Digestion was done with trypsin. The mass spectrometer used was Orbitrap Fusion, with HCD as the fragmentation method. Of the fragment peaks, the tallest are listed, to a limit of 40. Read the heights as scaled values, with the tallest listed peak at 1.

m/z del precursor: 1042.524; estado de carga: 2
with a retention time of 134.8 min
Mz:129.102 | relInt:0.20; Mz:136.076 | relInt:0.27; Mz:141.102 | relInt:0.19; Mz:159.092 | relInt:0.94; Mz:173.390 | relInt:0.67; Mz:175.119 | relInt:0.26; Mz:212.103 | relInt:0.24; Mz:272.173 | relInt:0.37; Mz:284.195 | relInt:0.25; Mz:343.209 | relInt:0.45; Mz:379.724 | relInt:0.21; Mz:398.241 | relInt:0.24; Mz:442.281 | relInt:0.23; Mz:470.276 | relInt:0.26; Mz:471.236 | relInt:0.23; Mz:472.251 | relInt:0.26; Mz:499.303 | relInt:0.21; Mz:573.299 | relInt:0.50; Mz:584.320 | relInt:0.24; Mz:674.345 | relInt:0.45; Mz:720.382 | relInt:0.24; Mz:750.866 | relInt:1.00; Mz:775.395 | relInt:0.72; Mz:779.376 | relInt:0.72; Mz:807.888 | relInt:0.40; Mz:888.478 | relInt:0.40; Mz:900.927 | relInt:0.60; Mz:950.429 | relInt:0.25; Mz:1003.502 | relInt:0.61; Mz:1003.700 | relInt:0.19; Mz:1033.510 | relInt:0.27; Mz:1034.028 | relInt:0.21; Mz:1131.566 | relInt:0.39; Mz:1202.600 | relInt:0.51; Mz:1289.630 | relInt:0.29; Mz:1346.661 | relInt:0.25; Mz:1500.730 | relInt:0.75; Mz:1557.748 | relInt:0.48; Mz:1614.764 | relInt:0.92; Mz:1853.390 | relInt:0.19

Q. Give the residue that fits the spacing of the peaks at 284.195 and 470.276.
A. A gap of 186.081 fits tryptophan (W), residue mass 186.079.

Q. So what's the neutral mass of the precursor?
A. The calculation (m/z − 1.00728) × 2 returns 2083.033 Da.

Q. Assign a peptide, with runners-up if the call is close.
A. IGLWGGPGGSAQDITTTEAPR (0.99)

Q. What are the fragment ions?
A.
- immonium W, 159.092
- y1, 175.119
- GGP internal, 212.103
- y2, 272.173
- b3, 284.195
- y3, 343.209
- a4, 442.281
- b4, 470.276
- y4, 472.251
- y5, 573.299
- b6, 584.320
- y6, 674.345
- b8-H2O, 720.382
- y15(2+), 750.866
- y7, 775.395
- y16(2+), 779.376
- y17(2+), 807.888
- y8, 888.478
- y18(2+), 900.927
- y9, 1003.502
- parent-H2O(2+), 1033.510
- y10, 1131.566
- y11, 1202.600
- y12, 1289.630
- y13, 1346.661
- y15, 1500.730
- y16, 1557.748
- y17, 1614.764

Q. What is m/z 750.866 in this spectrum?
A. Ion: y15(2+). m/z: 750.866. Corresponds to the last 15 residues (PGGSAQDITTTEAPR), charge 2+.

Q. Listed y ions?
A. y1, y2, y3, y4, y5, y6, y7, y8, y9, y10, y11, y12, y13, y15, y16, y17 and y18.

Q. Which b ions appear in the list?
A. b3, b4 and b6.